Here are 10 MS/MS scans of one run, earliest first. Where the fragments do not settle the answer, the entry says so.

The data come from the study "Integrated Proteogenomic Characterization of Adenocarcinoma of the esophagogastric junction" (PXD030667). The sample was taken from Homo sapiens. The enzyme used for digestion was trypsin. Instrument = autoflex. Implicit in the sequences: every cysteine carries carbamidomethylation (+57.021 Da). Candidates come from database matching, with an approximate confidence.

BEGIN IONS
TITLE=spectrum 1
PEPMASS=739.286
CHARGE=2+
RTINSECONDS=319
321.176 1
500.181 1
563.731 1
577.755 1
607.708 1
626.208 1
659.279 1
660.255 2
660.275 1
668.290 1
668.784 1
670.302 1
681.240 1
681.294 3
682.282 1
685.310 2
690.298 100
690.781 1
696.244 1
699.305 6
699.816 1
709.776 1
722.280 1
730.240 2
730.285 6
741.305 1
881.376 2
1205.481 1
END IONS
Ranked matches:
1) TGS[Phospho]RDCSTQTER (likely, 75%)
2) TGSRDCS[Phospho]TQTER (long shot, 5%)
3) other (long shot, 20%)
Positional isomers that this scan does not fully resolve.
Peak identities for the leading candidate: 881.38 is y_7, 660.26 is y_10++, 1205.48 is b_11-H3PO4, 690.30 is precursor-H3PO4++, 730.29 is precursor-H2O++

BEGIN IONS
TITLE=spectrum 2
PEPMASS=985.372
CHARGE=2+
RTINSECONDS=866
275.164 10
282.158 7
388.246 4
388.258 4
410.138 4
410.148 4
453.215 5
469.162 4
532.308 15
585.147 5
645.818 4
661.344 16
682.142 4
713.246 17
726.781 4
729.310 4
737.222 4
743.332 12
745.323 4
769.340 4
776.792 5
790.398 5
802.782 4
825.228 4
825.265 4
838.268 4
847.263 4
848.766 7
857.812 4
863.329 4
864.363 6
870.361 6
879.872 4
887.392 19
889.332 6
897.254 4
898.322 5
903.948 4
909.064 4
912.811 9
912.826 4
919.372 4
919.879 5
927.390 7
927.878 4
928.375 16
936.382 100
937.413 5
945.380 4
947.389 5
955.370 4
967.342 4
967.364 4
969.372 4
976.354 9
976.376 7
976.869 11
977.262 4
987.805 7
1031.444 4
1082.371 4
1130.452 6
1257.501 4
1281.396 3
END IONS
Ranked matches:
1) KNS[Phospho]STDQGS[Phospho]DEEGSLQK (toss-up, 50%)
2) KNSS[Phospho]TDQGS[Phospho]DEEGSLQK (long shot, 35%)
3) KNSST[Phospho]DQGS[Phospho]DEEGSLQK (long shot, 10%)
Positional isomers that this scan does not fully resolve.
Peak identities for the leading candidate: 388.26 is y_3, 532.31 is y_5, 661.34 is y_6, 790.40 is y_7, 453.22 is y_8++, 1257.50 is y_11, 410.15 is b_3, 713.25 is b_6, 898.32 is b_8, 1031.44 is y_10-H3PO4, 912.81 is y_16-NH3++, 743.33 is b_7-H3PO4, 967.34 is b_9-H3PO4, 1082.37 is b_10-H3PO4, 863.33 is b_16-H3PO4++, 936.38 is precursor-H3PO4++, 976.38 is precursor-H2O++, 976.87 is precursor-NH3++

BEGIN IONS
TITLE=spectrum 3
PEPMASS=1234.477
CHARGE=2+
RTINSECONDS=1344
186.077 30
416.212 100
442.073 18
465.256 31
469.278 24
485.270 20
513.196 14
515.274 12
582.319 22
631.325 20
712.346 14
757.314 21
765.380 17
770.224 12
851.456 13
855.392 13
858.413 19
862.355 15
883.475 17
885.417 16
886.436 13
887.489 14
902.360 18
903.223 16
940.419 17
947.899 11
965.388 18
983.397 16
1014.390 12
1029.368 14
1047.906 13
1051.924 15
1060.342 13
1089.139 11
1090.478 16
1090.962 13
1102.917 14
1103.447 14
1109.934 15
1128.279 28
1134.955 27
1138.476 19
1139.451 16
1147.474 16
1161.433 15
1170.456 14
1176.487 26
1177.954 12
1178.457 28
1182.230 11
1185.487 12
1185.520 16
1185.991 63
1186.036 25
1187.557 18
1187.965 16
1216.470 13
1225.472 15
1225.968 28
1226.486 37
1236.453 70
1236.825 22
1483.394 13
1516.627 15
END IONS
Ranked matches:
1) EEDEPEERS[Phospho]GDETPGSEVPGDK (toss-up, 40%)
2) EEDEPEERSGDET[Phospho]PGSEVPGDK (toss-up, 40%)
3) EEDEPEERSGDETPGS[Phospho]EVPGDK (long shot, 10%)
Positional isomers that this scan does not fully resolve.
Peak identities for the leading candidate: 416.21 is y_4, 515.27 is y_5, 885.42 is y_9, 983.40 is y_18++, 1047.91 is y_19++, 1014.39 is b_8, 1161.43 is b_21++, 1185.49 is precursor-H3PO4++, 1225.47 is precursor-H2O++, 1225.97 is precursor-NH3++

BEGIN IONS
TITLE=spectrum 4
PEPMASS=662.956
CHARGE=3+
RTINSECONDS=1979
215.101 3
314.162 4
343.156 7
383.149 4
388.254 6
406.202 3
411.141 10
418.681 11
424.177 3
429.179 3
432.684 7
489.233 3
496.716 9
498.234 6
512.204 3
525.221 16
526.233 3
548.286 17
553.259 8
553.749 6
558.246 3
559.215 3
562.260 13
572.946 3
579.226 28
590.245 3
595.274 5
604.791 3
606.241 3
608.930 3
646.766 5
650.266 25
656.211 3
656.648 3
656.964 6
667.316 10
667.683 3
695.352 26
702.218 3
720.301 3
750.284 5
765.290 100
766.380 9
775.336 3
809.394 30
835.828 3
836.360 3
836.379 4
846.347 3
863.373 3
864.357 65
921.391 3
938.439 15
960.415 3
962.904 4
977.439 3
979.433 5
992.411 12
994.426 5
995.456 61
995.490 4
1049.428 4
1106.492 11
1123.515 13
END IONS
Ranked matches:
1) RSS[Phospho]PAADVQGENFCAAVK (likely, 75%)
2) RS[Phospho]SPAADVQGENFCAAVK (long shot, 20%)
Positional isomers that this scan does not fully resolve.
Peak identities for the leading candidate: 388.25 is y_4, 548.29 is y_5, 695.35 is y_6, 809.39 is y_7, 938.44 is y_8, 995.46 is y_9, 498.23 is y_9++, 1123.52 is y_10, 562.26 is y_10++, 411.14 is b_3, 579.23 is b_5, 650.27 is b_6, 765.29 is b_7, 383.15 is b_7++, 864.36 is b_8, 432.68 is b_8++, 992.41 is b_9, 496.72 is b_9++, 1049.43 is b_10, 525.22 is b_10++, 646.77 is b_12++, 720.30 is b_13++, 835.83 is b_15++, 977.44 is y_9-H2O, 489.23 is y_9-H2O++, 1106.49 is y_10-NH3, 553.26 is y_10-H2O++, 553.75 is y_10-NH3++, 863.37 is y_16-H2O++, 667.32 is b_7-H3PO4, 766.38 is b_8-H3PO4, 846.35 is b_8-H2O, 836.36 is a_8, 656.96 is precursor-H2O+++, 215.10 is int DV

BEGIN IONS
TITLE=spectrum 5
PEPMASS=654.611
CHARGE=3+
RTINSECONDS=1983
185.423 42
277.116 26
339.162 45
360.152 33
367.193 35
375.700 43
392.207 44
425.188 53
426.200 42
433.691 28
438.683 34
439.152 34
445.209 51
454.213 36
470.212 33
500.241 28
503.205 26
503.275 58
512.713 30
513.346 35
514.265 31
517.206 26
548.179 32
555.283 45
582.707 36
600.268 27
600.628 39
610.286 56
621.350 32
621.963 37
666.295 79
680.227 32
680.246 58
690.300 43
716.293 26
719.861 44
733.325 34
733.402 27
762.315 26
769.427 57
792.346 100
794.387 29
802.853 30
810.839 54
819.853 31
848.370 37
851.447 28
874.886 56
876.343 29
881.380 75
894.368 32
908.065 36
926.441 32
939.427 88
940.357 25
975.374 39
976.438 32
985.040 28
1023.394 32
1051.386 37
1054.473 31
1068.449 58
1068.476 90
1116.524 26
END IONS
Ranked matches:
1) EASRSS[Phospho]PVEFECINEK (likely, 70%)
2) EASRS[Phospho]SPVEFECINEK (long shot, 10%)
3) EAS[Phospho]RSSPVEFECINEK (long shot, 10%)
Positional isomers that this scan does not fully resolve.
Peak identities for the leading candidate: 503.28 is y_4, 792.35 is y_6, 939.43 is y_7, 470.21 is y_7++, 1068.48 is y_8, 716.29 is y_11++, 881.38 is y_14++, 894.37 is b_8, 1023.39 is b_9, 426.20 is b_4-H2O, 600.27 is b_6-H3PO4, 680.25 is b_6-H2O, 876.34 is b_8-H2O, 438.68 is b_8-H2O++, 503.21 is b_9-H2O++, 621.96 is precursor-H3PO4+++, 517.21 is int ECIN

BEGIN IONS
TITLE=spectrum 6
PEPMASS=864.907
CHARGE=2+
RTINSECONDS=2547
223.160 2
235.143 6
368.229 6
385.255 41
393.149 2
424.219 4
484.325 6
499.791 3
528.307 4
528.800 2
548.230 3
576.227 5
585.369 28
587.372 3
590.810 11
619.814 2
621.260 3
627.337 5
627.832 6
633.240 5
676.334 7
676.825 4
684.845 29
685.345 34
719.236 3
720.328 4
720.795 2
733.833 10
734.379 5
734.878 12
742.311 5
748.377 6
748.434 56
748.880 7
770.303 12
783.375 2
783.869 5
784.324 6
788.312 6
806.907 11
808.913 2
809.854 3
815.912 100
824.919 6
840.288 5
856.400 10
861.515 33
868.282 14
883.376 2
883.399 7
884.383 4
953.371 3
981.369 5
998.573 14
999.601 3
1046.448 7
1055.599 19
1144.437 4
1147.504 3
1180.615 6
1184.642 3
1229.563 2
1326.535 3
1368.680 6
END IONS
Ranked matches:
1) YVDS[Phospho]EGHLYTVPIR (near certain, 99%)
Molecular formula: C75H114N19O26P; Monoisotopic mass: 1727.7920 Da; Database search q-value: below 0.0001
Peak identities: 385.26 is y_3, 484.33 is y_4, 585.37 is y_5, 748.43 is y_6, 861.52 is y_7, 998.57 is y_8, 499.79 is y_8++, 1055.60 is y_9, 528.31 is y_9++, 1184.64 is y_10, 676.33 is y_11++, 733.83 is y_12++, 783.38 is y_13++, 868.28 is b_7, 981.37 is b_8, 1144.44 is b_9, 368.23 is y_3-NH3, 627.34 is y_11-H3PO4++, 1368.68 is y_12-H3PO4, 684.85 is y_12-H3PO4++, 734.38 is y_13-H3PO4++, 576.23 is b_5-H3PO4, 633.24 is b_6-H3PO4, 770.30 is b_7-H3PO4, 883.40 is b_8-H3PO4, 1046.45 is b_9-H3PO4, 1147.50 is b_10-H3PO4, 1326.54 is b_11-H2O, 235.14 is a_2, 840.29 is a_7, 953.37 is a_8, 815.91 is precursor-H3PO4++, 856.40 is precursor-NH3++, 685.35 is y_12-H3PO4++ 13C

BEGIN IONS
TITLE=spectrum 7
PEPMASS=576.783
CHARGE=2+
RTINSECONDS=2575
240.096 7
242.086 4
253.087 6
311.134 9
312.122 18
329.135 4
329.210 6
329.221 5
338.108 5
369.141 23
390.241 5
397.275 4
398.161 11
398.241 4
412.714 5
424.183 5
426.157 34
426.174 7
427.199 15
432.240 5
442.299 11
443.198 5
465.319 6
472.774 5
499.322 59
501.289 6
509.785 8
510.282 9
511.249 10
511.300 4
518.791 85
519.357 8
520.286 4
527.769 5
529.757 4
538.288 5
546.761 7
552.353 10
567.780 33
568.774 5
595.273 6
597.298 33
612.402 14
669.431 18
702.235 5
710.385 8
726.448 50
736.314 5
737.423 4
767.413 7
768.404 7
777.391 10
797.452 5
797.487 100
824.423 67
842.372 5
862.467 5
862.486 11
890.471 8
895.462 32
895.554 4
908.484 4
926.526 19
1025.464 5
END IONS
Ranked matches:
1) QEAGGLGIS[Phospho]IK (near certain, 99%)
Molecular formula: C46H82N13O19P; Monoisotopic mass: 1151.5588 Da; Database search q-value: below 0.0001
Peak identities: 427.20 is y_3, 597.30 is y_5, 710.39 is y_6, 767.41 is y_7, 824.42 is y_8, 412.71 is y_8++, 895.46 is y_9, 329.22 is y_3-H3PO4, 442.30 is y_4-H3PO4, 499.32 is y_5-H3PO4, 612.40 is y_6-H3PO4, 669.43 is y_7-H3PO4, 726.45 is y_8-H3PO4, 797.49 is y_9-H3PO4, 926.53 is y_10-H3PO4, 240.10 is b_2-H2O, 311.13 is b_3-H2O, 312.12 is b_3-NH3, 369.14 is b_4-NH3, 426.16 is b_5-NH3, 595.27 is b_7-H2O, 908.48 is b_10-H3PO4, 567.78 is precursor-H2O++, 338.11 is int GIS[Phospho]

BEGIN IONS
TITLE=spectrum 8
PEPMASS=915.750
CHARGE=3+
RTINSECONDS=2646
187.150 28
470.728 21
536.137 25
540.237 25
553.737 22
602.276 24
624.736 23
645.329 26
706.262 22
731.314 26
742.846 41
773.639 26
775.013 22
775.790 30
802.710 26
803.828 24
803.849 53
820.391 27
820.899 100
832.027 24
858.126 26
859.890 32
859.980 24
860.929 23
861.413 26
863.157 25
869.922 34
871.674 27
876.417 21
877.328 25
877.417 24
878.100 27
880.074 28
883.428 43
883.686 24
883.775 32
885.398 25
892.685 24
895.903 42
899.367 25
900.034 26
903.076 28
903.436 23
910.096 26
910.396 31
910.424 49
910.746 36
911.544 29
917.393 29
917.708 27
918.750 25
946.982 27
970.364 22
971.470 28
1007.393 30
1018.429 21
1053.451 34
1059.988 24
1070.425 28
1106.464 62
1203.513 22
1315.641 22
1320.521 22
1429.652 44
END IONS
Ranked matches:
1) RYSDKY[Phospho]NVPISSDIAQNQEFYK (toss-up, 45%)
2) RY[Phospho]SDKYNVPISSDIAQNQEFYK (long shot, 15%)
3) other (toss-up, 40%)
Positional isomers that this scan does not fully resolve.
Peak identities for the leading candidate: 1429.65 is y_12, 820.39 is y_14++, 869.92 is y_15++, 1007.39 is b_7, 1106.46 is b_8, 553.74 is b_8++, 1203.51 is b_9, 859.89 is b_14++, 860.93 is y_15-H2O++, 861.41 is y_15-NH3++

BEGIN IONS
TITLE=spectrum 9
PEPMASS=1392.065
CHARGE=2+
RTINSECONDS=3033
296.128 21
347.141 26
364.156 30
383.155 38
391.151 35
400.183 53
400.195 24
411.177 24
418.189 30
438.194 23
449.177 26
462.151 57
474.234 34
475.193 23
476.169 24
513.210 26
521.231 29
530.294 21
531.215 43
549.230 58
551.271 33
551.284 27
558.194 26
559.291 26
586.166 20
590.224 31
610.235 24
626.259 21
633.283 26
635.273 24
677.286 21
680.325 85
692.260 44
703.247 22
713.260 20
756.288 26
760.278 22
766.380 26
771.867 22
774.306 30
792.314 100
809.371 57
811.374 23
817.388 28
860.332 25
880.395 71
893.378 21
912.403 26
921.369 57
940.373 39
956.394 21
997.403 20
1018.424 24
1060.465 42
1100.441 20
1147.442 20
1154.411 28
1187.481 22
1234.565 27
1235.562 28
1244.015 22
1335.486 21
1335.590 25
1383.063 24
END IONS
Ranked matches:
1) TTQSMQDFPVVDS[Phospho]EEEAEEEFQK (very likely, 90%)
Molecular formula: C114H172N27O50PS; Monoisotopic mass: 2782.1205 Da; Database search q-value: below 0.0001
Peak identities: 551.28 is y_4, 680.33 is y_5, 809.37 is y_6, 880.40 is y_7, 418.19 is b_4, 549.23 is b_5, 677.29 is b_6, 792.31 is b_7, 1234.57 is b_11, 400.18 is b_4-H2O, 531.22 is b_5-H2O, 774.31 is b_7-H2O, 921.37 is b_8-H2O, 1018.42 is b_9-H2O, 1383.06 is precursor-H2O++, 475.19 is int QSMQ, 1235.56 is b_11 13C

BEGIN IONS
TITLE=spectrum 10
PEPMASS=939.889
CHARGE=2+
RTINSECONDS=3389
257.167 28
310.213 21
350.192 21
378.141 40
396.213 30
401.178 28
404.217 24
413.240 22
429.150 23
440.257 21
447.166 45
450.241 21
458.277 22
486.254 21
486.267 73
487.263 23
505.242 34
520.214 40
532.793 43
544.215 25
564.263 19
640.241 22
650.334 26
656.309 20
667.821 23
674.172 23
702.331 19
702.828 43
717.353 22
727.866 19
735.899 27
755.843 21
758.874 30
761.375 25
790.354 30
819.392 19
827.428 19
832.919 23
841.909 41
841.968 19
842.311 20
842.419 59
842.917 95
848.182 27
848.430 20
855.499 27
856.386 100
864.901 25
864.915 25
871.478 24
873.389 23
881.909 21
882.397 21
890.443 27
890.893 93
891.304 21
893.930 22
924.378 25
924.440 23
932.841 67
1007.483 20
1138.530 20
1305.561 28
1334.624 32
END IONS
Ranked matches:
1) S[Phospho]PLS[Phospho]PTETFSWPDVR (near certain, 99%)
Molecular formula: C78H117N19O31P2; Monoisotopic mass: 1877.7638 Da; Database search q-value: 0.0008
Peak identities: 486.27 is y_4, 1007.48 is y_8, 1334.62 is y_11, 667.82 is y_11++, 856.39 is y_14++, 378.14 is b_3, 702.33 is y_12-H3PO4++, 758.87 is y_13-H3PO4++, 447.17 is b_4-H3PO4, 544.22 is b_5-H3PO4, 890.89 is precursor-H3PO4++